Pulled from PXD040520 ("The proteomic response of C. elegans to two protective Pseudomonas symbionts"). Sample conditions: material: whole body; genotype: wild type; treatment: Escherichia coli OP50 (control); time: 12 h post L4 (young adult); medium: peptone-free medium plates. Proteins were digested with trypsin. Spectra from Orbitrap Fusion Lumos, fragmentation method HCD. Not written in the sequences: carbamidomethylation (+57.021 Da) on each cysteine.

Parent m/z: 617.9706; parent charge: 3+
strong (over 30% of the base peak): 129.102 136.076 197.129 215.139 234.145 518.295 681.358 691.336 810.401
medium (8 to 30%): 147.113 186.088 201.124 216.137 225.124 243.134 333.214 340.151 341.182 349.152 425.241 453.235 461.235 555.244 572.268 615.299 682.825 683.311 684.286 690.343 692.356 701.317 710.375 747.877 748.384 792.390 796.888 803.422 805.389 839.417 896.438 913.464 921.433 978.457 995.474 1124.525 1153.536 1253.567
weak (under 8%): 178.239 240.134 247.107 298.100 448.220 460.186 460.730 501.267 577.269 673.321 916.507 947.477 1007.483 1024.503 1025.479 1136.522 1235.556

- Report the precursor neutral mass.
  Mass (neutral) 1850.890 Da, computed as (m/z − 1.00728) × 3.

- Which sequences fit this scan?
  ELDLKEEGQEYGQVSK
Confidence: 0.99

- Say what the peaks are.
  129.102 y1-H2O, 136.076 immonium Y, 147.113 y1, 186.088 internal GQ, 215.139 a2, 216.137 y2-H2O, 225.124 b2-H2O, 234.145 y2, 243.134 b2, 333.214 y3, 340.151 b3-H2O, 341.182 y6 2+, 349.152 internal YGQ, 448.220 internal YGQV, 453.235 b4-H2O, 460.730 y8-H2O 2+, 461.235 y8-H2O 2+ isotope, 501.267 y5-NH3, 518.295 y5, 577.269 b10-H2O 2+, 681.358 y6, 682.825 y12-NH3 2+, 691.336 y12 2+, 710.375 b6-H2O, 747.877 y13 2+, 748.384 y13 2+ isotope, 792.390 y7-H2O, 805.389 y14 2+, 810.401 y7, 839.417 b7-H2O, 896.438 b8-H2O, 921.433 y8-NH3, 978.457 y9-NH3, 995.474 y9, 1024.503 b9-H2O, 1025.479 b9-NH3, 1124.525 y10, 1153.536 b10-H2O, 1235.556 y11-H2O, 1253.567 y11